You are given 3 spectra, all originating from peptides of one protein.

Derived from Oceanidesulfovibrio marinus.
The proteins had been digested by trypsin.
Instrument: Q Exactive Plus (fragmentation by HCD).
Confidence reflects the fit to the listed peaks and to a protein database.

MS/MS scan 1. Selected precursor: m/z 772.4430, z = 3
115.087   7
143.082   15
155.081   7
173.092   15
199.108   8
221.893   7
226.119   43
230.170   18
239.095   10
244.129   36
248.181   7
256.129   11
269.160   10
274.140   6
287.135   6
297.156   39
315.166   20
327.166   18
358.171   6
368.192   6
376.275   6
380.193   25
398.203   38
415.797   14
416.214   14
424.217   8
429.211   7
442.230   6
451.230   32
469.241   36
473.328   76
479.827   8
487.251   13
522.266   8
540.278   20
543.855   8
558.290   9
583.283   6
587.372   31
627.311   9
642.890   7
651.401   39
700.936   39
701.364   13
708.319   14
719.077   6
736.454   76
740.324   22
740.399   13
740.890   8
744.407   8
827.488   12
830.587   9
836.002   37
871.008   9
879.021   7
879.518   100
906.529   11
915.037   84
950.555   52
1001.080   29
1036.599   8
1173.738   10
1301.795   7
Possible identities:
#1 AATATAASQAAVQSQQK(tmt)PK(tmt), 0.99
Assigned peaks: a2 115.087; b2 143.082; int. AT-H2O 155.081; int. AT 173.092; b3-H2O 226.119; cleaved tag 230.170; b3 244.129; int. TAT-H2O 256.129; int. TAT 274.140; int. ASQ 287.135; b4-H2O 297.156; b4 315.166; int. AASQ 358.171; y1 376.275; b5-H2O 398.203; y3^2 415.797; b5 416.214; b6-H2O 469.241; y2 473.328; y4^2 479.827; b6 487.251; b7-H2O 540.278; y5^2 543.855; b7 558.290; y6^2 587.372; b8-H2O 627.311; y7-NH3^2 642.890; y7^2 651.401; y8^2 700.936; y9^2 736.454; y11-NH3^2 827.488; y3 830.587; y11^2 836.002; y12-NH3^2 871.008; y12^2 879.518; y13-NH3^2 906.529; y13^2 915.037; y14^2 950.555; y15^2 1001.080; y16^2 1036.599; y6 1173.738; y7 1301.795

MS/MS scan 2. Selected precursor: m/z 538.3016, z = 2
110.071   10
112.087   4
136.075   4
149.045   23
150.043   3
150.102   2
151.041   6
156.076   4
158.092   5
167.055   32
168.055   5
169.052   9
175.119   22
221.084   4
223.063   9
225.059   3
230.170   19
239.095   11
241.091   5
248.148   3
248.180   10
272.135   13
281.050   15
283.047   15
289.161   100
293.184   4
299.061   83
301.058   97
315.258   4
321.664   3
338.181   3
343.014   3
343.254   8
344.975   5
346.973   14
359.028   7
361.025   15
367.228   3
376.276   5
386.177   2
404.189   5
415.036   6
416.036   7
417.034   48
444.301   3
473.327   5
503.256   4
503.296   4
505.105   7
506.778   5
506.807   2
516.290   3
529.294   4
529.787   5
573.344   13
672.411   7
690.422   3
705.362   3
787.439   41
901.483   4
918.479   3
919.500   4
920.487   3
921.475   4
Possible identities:
#1 (tmt)-LTEVN(deam)NR, 0.99
Assigned peaks: imm R-NH3 112.087; y1-NH3 158.092; y1 175.119; cleaved tag 230.170; y2-NH3 272.135; y2 289.161; a1 315.258; b1 343.254; y3-H2O 386.177; y3 404.189; b2 444.301; y4 503.256; prec-H2O^2 529.294; prec-NH3^2 529.787; b3 573.344; b4 672.411; b5 787.439; b6 901.483

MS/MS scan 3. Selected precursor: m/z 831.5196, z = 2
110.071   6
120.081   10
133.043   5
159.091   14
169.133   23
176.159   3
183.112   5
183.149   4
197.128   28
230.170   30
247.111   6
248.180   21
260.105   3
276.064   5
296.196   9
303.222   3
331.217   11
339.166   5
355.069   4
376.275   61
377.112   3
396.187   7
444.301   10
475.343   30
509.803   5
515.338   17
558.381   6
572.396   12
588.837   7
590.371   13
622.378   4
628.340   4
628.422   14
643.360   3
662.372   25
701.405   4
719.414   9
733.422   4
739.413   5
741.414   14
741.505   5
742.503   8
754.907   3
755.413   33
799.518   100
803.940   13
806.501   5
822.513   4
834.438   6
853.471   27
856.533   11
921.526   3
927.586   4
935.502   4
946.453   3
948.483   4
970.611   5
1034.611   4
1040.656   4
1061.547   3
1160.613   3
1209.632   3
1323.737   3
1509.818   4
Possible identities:
#1 (tmt)-TLAIIDALM(ox)VK(tmt), 0.99
Assigned peaks: cleaved tag 230.170; a1 303.222; b1 331.217; y1 376.275; b2 444.301; y2 475.343; b3 515.338; y3-CH4SO 558.381; y3 622.378; b4 628.422; b5 741.505; y5-CH4SO 742.503; prec-CH4SO^2 799.518; y5 806.501; prec-H2O^2 822.513; b6 856.533; y6 921.526; y7-CH4SO 970.611; y7 1034.611; b8 1040.656

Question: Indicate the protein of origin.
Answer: Chemotaxis protein CheA (E8L03_05850, A0ABX6ND03).

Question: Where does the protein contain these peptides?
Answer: AATATAASQAAVQSQQKPK (573-591), TLAIIDALMVK (851-861), LTEVNNR (885-891).

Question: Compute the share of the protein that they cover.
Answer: The peptides include 37 of the 991 residues of the protein (4%).